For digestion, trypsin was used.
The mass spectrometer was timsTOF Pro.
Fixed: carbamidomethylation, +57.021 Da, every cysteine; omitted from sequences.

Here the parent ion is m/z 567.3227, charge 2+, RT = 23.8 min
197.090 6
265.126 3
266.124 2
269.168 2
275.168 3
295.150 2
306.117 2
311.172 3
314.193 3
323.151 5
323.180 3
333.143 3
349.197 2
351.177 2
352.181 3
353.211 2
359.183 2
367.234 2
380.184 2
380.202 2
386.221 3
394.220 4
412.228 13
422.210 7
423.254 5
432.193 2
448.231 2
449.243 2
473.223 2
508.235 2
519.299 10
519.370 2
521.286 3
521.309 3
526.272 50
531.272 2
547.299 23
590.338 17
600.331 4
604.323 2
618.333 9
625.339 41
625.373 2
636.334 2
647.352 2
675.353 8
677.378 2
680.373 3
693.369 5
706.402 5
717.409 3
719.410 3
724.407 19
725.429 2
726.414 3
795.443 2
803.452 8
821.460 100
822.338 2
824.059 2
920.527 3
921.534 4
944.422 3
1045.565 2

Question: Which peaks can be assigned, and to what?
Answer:
275.168	y3 +AGK
412.228	y4 +H
526.272	y6 +GG
625.339	y7 +V
724.407	y8 +V
821.460	y9 +P
920.527	y10 +V
394.220	y4-H2O
197.090	b2-NH3
266.124	internal GHA
311.172	internal NVP
351.177	internal VGGH
547.299	internal PVVGGH

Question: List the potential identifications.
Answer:
* VNVPVVGGHAGK (high)

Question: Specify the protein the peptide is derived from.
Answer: Malate dehydrogenase (LOC113054426, A0A6P6KWI7, Carassius auratus), residues 191 to 202; the same sequence is also encoded elsewhere (other genes: 18).

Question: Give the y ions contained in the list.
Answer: y3, y4, y6, y7, y8, y9 and y10.